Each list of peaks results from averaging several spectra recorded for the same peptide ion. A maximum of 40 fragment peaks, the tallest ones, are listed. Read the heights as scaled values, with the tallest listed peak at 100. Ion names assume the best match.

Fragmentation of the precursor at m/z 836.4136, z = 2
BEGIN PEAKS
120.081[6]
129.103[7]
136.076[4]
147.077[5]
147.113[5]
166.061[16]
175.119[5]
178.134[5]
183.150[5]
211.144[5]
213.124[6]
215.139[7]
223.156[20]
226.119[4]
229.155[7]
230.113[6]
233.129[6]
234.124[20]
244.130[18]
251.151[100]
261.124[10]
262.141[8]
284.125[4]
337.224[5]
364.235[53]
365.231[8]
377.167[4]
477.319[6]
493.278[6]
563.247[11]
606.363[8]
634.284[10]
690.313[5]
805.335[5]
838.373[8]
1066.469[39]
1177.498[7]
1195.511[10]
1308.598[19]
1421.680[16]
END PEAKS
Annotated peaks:
y1 +K	147.113
y2 +D	262.141
y3 +D	377.167
y4 +W	563.247
y5 +A	634.284
y7 +GF	838.373
y9 +PM	1066.469
y10 +E	1195.511
y11 +I	1308.598
y12 +I	1421.680
b2 +LH	251.151
b3 +I	364.235
b4 +I	477.319
b5 +E	606.363
y1-H2O	129.103
y2-H2O	244.130
y10-H2O	1177.498
a2	223.156
internal HIIE	493.278
internal PMGFAW	690.313
Imm-F	120.081
Peptide: LHIIEPMGFAWDDK
Confidence in the match: firm, 99%
Modifications: none
Elemental formula: C78H114N18O21S
Share of listed intensity explained: 73%
Protein match: tRNA (cytidine(34)-2'-O)-methyltransferase (trmL, P0AGJ7)
Taxon: Escherichia coli

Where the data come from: In terms of species, the sample is from Escherichia coli. Fragmented using HCD.